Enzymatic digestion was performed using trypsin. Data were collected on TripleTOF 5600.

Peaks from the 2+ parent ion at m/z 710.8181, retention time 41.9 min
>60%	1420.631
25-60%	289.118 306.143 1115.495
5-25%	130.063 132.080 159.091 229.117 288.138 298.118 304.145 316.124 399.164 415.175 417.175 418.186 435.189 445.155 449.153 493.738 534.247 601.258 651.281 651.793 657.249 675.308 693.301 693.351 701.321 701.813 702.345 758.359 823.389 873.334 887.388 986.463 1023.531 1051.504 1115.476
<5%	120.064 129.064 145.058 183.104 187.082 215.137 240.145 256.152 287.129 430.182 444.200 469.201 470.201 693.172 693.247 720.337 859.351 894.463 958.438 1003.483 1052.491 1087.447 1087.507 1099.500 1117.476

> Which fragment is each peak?
* 120.064 = y1 +T
* 306.143 = y2 +W
* 435.189 = y3 +E
* 534.247 = y4 +V
* 1117.476 = y9
* 304.145 = b2 +M[Oxidation]R
* 418.186 = b3 +N
* 701.321 = b5 +PW
* 887.388 = b7 +GE
* 444.200 = b7^2+
* 986.463 = b8 +V
* 493.738 = b8^2+
* 1115.495 = b9 +E
* 651.281 = b10^2+ +W
* 288.138 = y2-18
* 417.175 = y3-18
* 1099.500 = y9-18
* 240.145 = b2-64
* 823.389 = b7-64
* 1051.504 = b9-64
* 1087.507 = a9
* 701.813 = p-18^2+
* 1420.631 = p
* 470.201 = internal PWGE
* 159.091 = imm. W

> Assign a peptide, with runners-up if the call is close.
1. M[Oxidation]RNPWGEVEWT (99%)